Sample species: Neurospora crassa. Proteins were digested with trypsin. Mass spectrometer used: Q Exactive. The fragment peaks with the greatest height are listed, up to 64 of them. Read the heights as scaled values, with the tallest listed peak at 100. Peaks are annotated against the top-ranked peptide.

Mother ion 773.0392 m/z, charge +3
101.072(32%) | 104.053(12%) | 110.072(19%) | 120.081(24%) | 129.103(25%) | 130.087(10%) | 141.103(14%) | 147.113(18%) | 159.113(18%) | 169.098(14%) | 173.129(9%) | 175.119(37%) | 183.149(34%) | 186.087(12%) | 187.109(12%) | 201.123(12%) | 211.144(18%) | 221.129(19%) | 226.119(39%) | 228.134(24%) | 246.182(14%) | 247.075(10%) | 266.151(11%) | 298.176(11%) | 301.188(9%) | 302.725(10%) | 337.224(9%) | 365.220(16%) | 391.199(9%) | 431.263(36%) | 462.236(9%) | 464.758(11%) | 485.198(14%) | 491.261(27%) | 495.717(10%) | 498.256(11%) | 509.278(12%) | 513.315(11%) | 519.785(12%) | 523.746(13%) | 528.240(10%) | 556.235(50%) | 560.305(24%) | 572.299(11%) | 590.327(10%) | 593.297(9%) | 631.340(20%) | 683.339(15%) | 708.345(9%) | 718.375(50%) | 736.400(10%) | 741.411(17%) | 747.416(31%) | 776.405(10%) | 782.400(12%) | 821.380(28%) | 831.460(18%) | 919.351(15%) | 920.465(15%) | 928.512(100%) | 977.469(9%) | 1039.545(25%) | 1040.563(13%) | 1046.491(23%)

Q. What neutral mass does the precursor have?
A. Applying (m/z − 1.00728) × 3 yields 2316.096 Da.

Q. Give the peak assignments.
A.
y1+ 147.113
y2+ 246.182
y4+ 431.263
y5+ 560.305
y6+ 631.340
y7+ 718.375
y8+ 831.460
y9+ 928.512
y9++ 464.758
b8+ 919.351
y1-H2O+ 129.103
y1-NH3+ 130.087
y10-NH3+ 1039.545
y10-H2O++ 519.785
b4-H3PO4+ 485.198
b5-H3PO4+ 556.235
b8-H3PO4+ 821.380
b10-H3PO4+ 977.469
int. AP-CO 141.103
int. SV-CO 159.113
int. AP 169.098
int. LS-CO 173.129
int. PL-CO 183.149
int. GQ 186.087
int. SV 187.109
int. LS 201.123
int. PL 211.144
int. QP 226.119
int. VQ 228.134
int. APP 266.151
int. PLS 298.176
int. PPAV 365.220
int. PLSAE 498.256
Imm-Q 101.072
Imm-M 104.053
Imm-H 110.072
Imm-F 120.081

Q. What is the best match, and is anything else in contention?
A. MS(+79.97)FHAPPAVGSVQPLSAEGQVK [high, 99%]

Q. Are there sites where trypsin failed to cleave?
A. No site was missed.

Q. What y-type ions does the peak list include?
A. y1, y2, y4, y5, y6, y7, y8 and y9.

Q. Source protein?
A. RSC complex subunit (NCU08003, Q7SAN7), residues 665 to 686.

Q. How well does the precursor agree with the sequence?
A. Theory gives m/z 773.0397; the error is then -0.7 ppm.